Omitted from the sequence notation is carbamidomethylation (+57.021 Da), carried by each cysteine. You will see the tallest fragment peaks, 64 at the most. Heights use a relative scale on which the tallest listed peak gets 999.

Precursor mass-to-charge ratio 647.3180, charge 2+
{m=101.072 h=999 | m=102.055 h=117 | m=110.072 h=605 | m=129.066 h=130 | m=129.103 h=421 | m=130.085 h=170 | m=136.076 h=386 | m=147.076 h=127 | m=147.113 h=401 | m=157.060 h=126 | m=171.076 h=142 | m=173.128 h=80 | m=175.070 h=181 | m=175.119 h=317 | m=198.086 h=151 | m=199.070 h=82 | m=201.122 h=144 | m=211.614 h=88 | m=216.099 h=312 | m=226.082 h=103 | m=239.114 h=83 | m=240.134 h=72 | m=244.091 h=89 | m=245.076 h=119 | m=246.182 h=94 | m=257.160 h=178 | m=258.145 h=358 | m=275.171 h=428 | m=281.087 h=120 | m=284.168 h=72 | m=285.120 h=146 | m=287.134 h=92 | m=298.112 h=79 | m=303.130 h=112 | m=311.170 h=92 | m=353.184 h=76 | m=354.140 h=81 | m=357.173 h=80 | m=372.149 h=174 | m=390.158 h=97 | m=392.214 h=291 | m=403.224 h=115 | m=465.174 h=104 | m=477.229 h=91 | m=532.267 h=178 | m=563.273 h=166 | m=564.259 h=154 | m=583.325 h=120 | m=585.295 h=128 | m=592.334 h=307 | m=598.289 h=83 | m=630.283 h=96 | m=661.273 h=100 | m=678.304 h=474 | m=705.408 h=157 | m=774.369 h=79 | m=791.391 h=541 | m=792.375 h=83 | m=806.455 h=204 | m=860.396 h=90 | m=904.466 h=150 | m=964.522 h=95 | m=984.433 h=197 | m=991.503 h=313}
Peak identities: 147.113 = y1, 275.171 = y2, 477.229 = y4, 564.259 = y5, 678.304 = y6, 791.391 = y7, 991.503 = y9, 175.070 = b2, 303.130 = b3, 390.158 = b4, 129.103 = y1-H2O, 130.085 = y1-NH3, 257.160 = y2-H2O, 258.145 = y2-NH3, 661.273 = y6-NH3, 774.369 = y7-NH3, 157.060 = b2-H2O, 285.120 = b3-H2O, 372.149 = b4-H2O, 147.076 = a2, 101.072 = immonium Q
Match: SSQSLLNSSN[Deamidated]QK
Confidence: confident
Mods: deamidation on N10 | Calculated monoisotopic mass: 1292.6208 Da | Precursor error: +0.5 ppm | Matched intensity: 47% | Cleavages seen: 9 of 11 | Measured neutral mass: 1292.621 Da | Order not fixed by the main ion series: S9-N10

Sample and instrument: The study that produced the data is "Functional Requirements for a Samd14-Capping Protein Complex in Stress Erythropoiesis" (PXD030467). Mass spectrometer used: Q Exactive.